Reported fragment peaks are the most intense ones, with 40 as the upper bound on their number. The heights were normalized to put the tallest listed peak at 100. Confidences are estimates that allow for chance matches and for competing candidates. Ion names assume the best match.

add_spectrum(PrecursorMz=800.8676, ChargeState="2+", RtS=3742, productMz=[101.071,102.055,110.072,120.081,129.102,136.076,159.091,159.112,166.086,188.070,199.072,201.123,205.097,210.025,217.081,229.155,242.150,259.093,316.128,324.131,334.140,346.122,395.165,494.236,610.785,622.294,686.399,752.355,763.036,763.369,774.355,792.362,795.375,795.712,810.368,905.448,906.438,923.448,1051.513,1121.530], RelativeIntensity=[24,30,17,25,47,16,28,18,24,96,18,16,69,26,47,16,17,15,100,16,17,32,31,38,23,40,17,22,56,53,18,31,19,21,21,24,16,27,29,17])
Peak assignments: imm. Q = 101.071, a1 = 102.055, imm. H = 110.072, imm. W = 159.091, SE-18 internal = 199.072, y1 = 205.097, SE internal = 217.081, LQ internal = 242.150, EE internal = 259.093, y2-18 = 316.128, b3 = 324.131, y2 = 334.140, SEE internal = 346.122, b4 = 395.165, b5 = 494.236, b6 = 622.294, p-17^2+ = 792.362, b8 = 810.368, b9-18 = 905.448, b9-17 = 906.438, b9 = 923.448, b10 = 1051.513, b11-17 = 1121.530
ID: EGHAVQSTLQSEEW
Match confidence: 0.99
Calculated monoisotopic mass: 1599.7165 Da; Bonds covered: 9 of 13; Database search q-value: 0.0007; Protein's organism: Homo sapiens; Measured neutral mass: 1599.721 Da

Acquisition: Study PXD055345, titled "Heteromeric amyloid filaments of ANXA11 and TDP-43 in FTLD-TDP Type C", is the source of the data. The analysed material came from Homo sapiens. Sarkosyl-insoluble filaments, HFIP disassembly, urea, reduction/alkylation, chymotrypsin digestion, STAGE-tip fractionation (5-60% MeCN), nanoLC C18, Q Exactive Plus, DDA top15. Sample details: material: prefrontal cortex, sarkosyl-insoluble filament extract; clinical group: FTLD-TDP type C; extract: sarkosyl-insoluble, chymotrypsin digest; fraction: 1. Protein cleavage by chymotrypsin. MS instrument: Q Exactive Plus | fragmentation: HCD.